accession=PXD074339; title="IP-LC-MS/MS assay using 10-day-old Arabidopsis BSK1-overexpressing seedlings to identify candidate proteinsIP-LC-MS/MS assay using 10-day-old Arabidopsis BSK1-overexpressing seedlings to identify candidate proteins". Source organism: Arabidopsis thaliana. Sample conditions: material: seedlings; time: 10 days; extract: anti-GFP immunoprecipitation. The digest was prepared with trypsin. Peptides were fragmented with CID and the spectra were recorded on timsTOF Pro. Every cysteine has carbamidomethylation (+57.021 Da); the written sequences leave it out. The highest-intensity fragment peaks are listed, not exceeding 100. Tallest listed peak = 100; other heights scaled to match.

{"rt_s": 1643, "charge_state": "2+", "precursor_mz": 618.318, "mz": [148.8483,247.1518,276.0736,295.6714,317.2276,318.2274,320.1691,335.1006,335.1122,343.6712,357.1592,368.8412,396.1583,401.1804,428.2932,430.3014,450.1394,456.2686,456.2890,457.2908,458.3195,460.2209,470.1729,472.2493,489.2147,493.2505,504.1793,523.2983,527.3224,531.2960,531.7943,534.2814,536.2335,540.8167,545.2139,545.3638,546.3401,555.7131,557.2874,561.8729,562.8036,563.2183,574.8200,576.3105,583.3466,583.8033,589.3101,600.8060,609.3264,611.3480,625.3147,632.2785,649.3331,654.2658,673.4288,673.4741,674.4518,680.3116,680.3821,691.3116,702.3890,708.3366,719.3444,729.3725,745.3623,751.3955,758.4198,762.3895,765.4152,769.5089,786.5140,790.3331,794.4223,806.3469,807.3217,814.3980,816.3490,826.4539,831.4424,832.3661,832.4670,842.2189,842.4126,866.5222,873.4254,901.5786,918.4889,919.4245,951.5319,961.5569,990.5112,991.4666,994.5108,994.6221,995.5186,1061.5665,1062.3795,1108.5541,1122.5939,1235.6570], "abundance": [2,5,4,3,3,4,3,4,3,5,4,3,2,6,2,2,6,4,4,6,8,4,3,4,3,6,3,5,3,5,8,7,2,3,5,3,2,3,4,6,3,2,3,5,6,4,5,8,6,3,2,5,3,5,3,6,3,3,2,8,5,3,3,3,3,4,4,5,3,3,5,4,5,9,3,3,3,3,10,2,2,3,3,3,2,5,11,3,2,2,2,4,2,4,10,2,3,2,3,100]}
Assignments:
430.3014 y4
673.4288 y6 +KD
786.5140 y7 +L
1061.5665 y9 +CD
531.2960 y9^2
335.1006 b3 +SSC
450.1394 b4 +D
563.2183 b5 +L
691.3116 b6 +K
806.3469 b7 +D
919.4245 b8 +L
460.2209 b8^2
527.3224 y5-H2O
545.2139 b5-H2O
609.3264 prec-H2O^2
Proposed peptides: {"SSCDLKDLVAK": "moderate, 65%"}
Precursor neutral mass: 1234.621 Da